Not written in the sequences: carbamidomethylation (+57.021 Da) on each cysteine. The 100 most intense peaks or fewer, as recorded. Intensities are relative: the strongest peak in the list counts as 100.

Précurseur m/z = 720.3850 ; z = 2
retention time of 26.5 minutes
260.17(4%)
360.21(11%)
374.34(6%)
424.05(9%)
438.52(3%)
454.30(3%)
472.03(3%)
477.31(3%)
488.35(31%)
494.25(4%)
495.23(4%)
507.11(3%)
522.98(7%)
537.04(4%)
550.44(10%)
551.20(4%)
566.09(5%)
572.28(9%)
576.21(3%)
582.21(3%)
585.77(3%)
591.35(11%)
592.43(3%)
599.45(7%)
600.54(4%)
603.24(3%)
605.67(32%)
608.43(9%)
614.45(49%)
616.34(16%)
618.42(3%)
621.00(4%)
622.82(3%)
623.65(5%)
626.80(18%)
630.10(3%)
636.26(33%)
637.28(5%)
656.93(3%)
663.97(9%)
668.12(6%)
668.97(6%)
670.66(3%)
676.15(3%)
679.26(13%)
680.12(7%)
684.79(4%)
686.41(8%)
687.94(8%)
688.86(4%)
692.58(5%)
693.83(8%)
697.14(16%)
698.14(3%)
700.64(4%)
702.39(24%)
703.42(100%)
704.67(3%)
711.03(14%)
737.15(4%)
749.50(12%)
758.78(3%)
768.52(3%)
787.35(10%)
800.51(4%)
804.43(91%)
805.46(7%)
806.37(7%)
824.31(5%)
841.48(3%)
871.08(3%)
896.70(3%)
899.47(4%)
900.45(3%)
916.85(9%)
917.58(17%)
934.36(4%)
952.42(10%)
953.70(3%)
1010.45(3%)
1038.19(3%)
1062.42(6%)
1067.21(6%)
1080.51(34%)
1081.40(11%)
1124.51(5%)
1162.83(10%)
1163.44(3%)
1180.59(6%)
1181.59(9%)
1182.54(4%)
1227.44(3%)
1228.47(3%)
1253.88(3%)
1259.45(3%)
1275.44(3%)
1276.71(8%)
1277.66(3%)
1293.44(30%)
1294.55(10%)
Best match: LVM[Oxidation]YLTSQNNIK
Confidence in the match: 99%
Mods: oxidation on M3
Theoretical neutral mass: 1438.7490 Da
Matched intensity: 56%
Annotated peaks: y2 (260.17) | b3 (360.21) | y3 (374.34) | y4 (488.35) | a4 (495.23) | a5 (608.43) | y10^2+ (614.45) | y5 (616.34) | b5-18 (618.42) | b5 (636.26) | b5 isotope (637.28) | y11^2+ (663.97) | y6-17 (686.41) | y6 (703.42) | y7-17 (787.35) | y7 (804.43) | y7 isotope (805.46) | b7-18 (806.37) | b7 (824.31) | y8-18 (899.47) | y8 (917.58) | b8 (952.42) | y9 (1080.51) | y9 isotope (1081.40) | b10 (1180.59) | b11-17 (1276.71) | b11-17 isotope (1277.66) | b11 (1293.44) | b11 isotope (1294.55)

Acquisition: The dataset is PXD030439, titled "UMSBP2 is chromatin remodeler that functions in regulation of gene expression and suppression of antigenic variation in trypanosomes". The specimen is from Trypanosoma brucei. The study examines whether the Trypanosoma brucei zinc-finger protein UMSBP2 acts as a chromatin remodeler. Proteins binding UMSBP2 were captured from cell lysate on an affinity column carrying UMSBP2, eluted with high salt, separated by SDS-PAGE, and gel bands were identified by LC-MS/MS. Recorded for this sample: material: cell lysate; treatment: affinity pull-down with TbUMSBP2 bait; extract: high-salt eluate, SDS-PAGE gel band, tryptic digest. Proteolytic enzyme: trypsin. Peptides were fragmented with CID and the spectra were recorded on LTQ Orbitrap. Low-resolution MS/MS; allow 0.5 m/z on fragment masses.